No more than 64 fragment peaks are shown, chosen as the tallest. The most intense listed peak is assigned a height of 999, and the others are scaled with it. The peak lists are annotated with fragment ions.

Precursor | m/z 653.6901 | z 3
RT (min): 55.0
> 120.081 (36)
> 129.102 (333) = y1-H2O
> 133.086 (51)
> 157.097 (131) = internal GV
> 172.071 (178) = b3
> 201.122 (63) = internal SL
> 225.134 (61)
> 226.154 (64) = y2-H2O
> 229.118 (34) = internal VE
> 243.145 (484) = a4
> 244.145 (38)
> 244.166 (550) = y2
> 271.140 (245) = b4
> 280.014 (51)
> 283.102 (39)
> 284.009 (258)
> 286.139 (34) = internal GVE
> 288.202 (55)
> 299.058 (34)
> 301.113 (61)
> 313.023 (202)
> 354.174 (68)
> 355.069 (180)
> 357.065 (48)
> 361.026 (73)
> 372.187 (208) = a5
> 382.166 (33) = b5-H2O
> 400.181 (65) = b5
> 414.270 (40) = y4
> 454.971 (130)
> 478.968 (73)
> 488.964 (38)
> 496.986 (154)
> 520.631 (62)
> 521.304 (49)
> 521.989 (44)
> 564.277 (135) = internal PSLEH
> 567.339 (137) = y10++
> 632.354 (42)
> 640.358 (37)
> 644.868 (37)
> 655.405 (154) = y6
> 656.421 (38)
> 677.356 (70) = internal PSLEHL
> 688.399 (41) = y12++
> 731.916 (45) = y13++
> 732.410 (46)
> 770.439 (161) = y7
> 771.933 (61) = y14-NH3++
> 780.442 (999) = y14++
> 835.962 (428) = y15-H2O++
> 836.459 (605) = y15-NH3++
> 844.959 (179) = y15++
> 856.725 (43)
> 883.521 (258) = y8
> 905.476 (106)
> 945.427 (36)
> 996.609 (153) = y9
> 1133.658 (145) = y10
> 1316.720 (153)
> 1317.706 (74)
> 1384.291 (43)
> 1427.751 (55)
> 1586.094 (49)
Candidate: GGGVEPSLEHLLDIQGLPK
Posterior probability: 99%
PTMs: none
Calculated monoisotopic mass: 1958.0473 Da
Precursor error: +0.6 ppm
Explained intensity: 70%
Backbone bonds with an ion: 12 of 18
From protein: Transmembrane and ubiquitin-like domain-containing protein 2 (TMUB2, Q71RG4)
Protein positions: 127-145
Organism: Homo sapiens
Observed mass: 1958.048 Da
Residues the ladder does not order: L8-E9, I14-Q15, G16-L17, P18-K19

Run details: Taxonomy: Homo sapiens. Method used for fragmentation: HCD.